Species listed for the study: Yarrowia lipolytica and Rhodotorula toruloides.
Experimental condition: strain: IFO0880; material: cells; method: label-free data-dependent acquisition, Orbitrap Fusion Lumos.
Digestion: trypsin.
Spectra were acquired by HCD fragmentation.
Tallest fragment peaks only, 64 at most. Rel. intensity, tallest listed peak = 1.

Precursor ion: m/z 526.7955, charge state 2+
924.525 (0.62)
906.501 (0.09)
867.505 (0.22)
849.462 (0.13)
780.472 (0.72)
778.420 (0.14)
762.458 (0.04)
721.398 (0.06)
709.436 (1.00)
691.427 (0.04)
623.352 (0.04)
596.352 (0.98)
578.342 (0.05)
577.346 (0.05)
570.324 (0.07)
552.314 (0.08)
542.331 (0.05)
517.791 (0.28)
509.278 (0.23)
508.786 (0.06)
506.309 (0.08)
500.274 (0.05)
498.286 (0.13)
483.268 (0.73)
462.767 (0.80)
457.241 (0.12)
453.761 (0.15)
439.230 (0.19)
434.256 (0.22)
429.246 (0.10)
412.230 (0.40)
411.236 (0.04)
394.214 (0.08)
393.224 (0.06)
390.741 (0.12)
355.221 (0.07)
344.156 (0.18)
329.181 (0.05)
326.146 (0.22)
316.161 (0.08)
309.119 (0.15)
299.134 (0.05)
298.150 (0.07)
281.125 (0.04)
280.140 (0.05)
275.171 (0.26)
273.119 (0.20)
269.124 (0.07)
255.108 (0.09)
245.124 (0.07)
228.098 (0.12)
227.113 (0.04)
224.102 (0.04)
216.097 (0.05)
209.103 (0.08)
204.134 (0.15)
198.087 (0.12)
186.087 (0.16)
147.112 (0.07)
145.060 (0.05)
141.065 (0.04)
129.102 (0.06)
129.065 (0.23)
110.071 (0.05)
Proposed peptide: GAGSALLAHAGK
Confidence: 99%
Molecular formula: C45H77N15O14; Bonds covered: 11 of 11; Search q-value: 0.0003; Observed mass: 1051.576 Da; Order not fixed by the main ion series: none
Marked peaks:
* 147.112 = y1
* 204.134 = y2
* 275.171 = y3
* 412.230 = y4
* 483.268 = y5
* 596.352 = y6
* 709.436 = y7
* 355.221 = y7 2+
* 780.472 = y8
* 390.741 = y8 2+
* 867.505 = y9
* 434.256 = y9 2+
* 924.525 = y10
* 462.767 = y10 2+
* 498.286 = y11 2+
* 129.065 = b2
* 186.087 = b3
* 273.119 = b4
* 344.156 = b5
* 457.241 = b6
* 570.324 = b7
* 778.420 = b9
* 849.462 = b10
* 129.102 = y1-H2O
* 453.761 = y10-H2O 2+
* 255.108 = b4-H2O
* 326.146 = b5-H2O
* 439.230 = b6-H2O
* 552.314 = b7-H2O
* 623.352 = b8-H2O
* 245.124 = a4
* 316.161 = a5
* 429.246 = a6
* 542.331 = a7
* 517.791 = precursor-H2O 2+
* 145.060 = internal GS
* 198.087 = internal AGS-H2O
* 209.103 = internal AH
* 216.097 = internal AGS
* 280.140 = internal AHA
* 329.181 = internal GSAL
* 393.224 = internal LAHA
* 110.071 = Imm-H